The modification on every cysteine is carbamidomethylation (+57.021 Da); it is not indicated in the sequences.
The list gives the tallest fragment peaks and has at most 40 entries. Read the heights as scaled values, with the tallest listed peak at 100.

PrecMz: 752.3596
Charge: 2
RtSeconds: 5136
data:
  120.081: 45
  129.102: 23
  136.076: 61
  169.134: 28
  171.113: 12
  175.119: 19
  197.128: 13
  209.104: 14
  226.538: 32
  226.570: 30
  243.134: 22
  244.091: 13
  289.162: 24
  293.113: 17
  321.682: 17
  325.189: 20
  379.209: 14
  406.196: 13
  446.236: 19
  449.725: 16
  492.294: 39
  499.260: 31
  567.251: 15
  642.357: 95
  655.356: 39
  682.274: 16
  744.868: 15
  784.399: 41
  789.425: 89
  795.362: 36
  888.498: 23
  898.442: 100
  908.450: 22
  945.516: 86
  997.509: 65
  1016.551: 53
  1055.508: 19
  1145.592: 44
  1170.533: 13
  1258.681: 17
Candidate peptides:
1. IGYDFIIDYDNR (0.99)
Modified residues: none
Monoisotopic mass: 1502.7042 Da
Mass error: +0.3 ppm
Intensity explained: 22%
Bonds covered: 9 of 11
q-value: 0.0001
Order not fixed by the main ion series: I1-G2, Y9-D10
Fragment matches:
| m/z | ion |
|---|---|
| 120.081 | immonium F |
| 136.076 | immonium Y |
| 171.113 | b2 |
| 175.119 | y1 |
| 289.162 | y2 |
| 567.251 | y4 |
| 682.274 | y5 |
| 795.362 | y6 |
| 908.450 | y7 |
| 1055.508 | y8 |
| 1170.533 | y9 |
Likely interfering peptide: HAVALYENVLEAGVFPVSSPR (3+), giving b2 209.104, b4 379.209, y4 446.236, b5 492.294, y6 642.357, b6 655.356, b7 784.399, y7 789.425, y8 888.498, b8 898.442, y9 945.516, b9 997.509, y10 1016.551, y11 1145.592, y12 1258.681

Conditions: Sample from Fervidobacterium pennivorans DSM 9078. The enzyme used for digestion was trypsin. The mass spectrometer was Orbitrap Exploris 480.